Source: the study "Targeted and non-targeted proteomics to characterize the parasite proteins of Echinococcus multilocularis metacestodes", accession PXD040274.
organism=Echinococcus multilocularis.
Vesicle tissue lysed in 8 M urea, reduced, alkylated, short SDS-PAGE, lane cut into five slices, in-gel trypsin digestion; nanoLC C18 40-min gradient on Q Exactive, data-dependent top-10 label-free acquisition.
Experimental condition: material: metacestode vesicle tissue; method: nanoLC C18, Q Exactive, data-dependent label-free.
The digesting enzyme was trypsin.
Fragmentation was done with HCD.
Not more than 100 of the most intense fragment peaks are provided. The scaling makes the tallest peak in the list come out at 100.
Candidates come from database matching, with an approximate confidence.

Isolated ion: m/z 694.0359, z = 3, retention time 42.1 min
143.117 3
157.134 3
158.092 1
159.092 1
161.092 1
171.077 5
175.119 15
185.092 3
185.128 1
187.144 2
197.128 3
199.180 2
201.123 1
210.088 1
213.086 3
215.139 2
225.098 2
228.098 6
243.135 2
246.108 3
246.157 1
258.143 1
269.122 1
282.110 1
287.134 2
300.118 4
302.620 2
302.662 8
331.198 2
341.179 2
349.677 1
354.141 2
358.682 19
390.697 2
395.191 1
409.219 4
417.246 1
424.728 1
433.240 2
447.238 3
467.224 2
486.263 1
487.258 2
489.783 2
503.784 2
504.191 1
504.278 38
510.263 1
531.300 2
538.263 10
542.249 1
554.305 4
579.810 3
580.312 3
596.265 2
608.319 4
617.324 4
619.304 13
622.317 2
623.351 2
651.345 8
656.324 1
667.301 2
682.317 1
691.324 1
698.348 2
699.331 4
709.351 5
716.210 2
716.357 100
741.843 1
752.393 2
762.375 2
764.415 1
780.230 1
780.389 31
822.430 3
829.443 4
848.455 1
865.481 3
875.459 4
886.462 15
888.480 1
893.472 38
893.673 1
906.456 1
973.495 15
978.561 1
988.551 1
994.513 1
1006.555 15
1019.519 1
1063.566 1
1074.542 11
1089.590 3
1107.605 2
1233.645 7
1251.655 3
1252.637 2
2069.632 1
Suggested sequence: ALSHELELLTSGIPDSLER
Certainty: very high
Elemental formula: C90H150N24O32
Monoisotopic mass: 2079.0848 Da
Precursor error: +0.5 ppm
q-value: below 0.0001
Protein: UTP--glucose-1-phosphate uridylyltransferase (EmuJ_000843500, A0A068Y7S5)
Position in protein: 15-33
Observed mass: 2079.086 Da
Stretches of unproven order: A1-L2, S3-H4, L17-E18
Explained peaks: a2 at 157.134 | y1-NH3 at 158.092 | y1 at 175.119 | int PD-CO at 185.092 | b2 at 185.128 | int LT-CO at 187.144 | int LT-H2O at 197.128 | int LS at 201.123 | int PD at 213.086 | int LT at 215.139 | int SH at 225.098 | int TSG-H2O at 228.098 | int EL at 243.135 | int TSG at 246.108 | int SGI at 258.143 | int PDS-H2O at 282.110 | y2-NH3 at 287.134 | int PDS at 300.118 | y6-H2O 2+ at 349.677 | int SHE at 354.141 | y6 2+ at 358.682 | b7 2+ at 390.697 | b4 at 409.219 | y3 at 417.246 | b8 2+ at 447.238 | int LSHE at 467.224 | y4-H2O at 486.263 | b9 2+ at 503.784 | y4 at 504.278 | a5 at 510.263 | b5 at 538.263 | int PDSLE at 542.249 | b10 2+ at 554.305 | b12-H2O 2+ at 617.324 | y5 at 619.304 | a6 at 623.351 | b6 at 651.345 | y6-H2O at 698.348 | y6-NH3 at 699.331 | y6 at 716.357 | a7 at 752.393 | b7-H2O at 762.375 | b7 at 780.389 | y7 at 829.443 | a8 at 865.481 | b8-H2O at 875.459 | y8 at 886.462 | b8 at 893.472 | y9 at 973.495 | a9 at 978.561 | b9-H2O at 988.551 | b9 at 1006.555 | y10 at 1074.542 | b10-H2O at 1089.590 | b10 at 1107.605 | b12-H2O at 1233.645 | b12 at 1251.655